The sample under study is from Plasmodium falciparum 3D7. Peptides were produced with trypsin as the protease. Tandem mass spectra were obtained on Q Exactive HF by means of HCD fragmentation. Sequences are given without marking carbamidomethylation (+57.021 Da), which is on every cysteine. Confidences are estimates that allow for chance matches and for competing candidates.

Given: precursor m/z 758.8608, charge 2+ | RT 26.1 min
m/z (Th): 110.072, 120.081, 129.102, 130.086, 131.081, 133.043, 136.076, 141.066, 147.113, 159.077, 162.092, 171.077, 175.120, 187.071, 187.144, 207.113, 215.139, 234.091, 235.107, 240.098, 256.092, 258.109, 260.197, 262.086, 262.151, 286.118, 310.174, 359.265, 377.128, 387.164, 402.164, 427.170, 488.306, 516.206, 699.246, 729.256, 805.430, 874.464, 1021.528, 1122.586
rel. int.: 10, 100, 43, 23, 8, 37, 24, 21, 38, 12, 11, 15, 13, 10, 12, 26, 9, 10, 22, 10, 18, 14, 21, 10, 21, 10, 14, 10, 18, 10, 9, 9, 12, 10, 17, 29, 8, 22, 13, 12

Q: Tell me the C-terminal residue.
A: Residue: lysine (K).

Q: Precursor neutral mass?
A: 1515.707 Da; that is (m/z − 1.00728) times 2.

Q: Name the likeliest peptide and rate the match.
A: FSCTFNGSQEVLK, 99%

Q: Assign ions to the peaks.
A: 120.081: Imm-F | 129.102: y1-H2O | 130.086: y1-NH3 | 133.043: Imm-C(cam) | 147.113: y1 | 207.113: a2 | 234.091: int(CT-CO) | 235.107: b2 | 240.098: int(QE-H2O) | 258.109: int(QE) | 260.197: y2 | 262.086: int(CT) | 359.265: y3 | 377.128: b3-H2O | 387.164: int(NGSQ) | 402.164: int(GSQE) | 488.306: y4 | 874.464: y8 | 1021.528: y9 | 1122.586: y10

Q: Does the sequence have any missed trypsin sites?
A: No, none.

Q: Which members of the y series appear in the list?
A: y1, y2, y3, y4, y8, y9 and y10.

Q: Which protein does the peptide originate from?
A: Ubiquitin carboxyl-terminal hydrolase 2, putative (PF3D7_0516700, Q8I3U1), residues 519 to 531.

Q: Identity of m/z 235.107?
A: The peak at m/z 235.107 is the ion b2, which here means the first 2 residues (FS), charge 1+.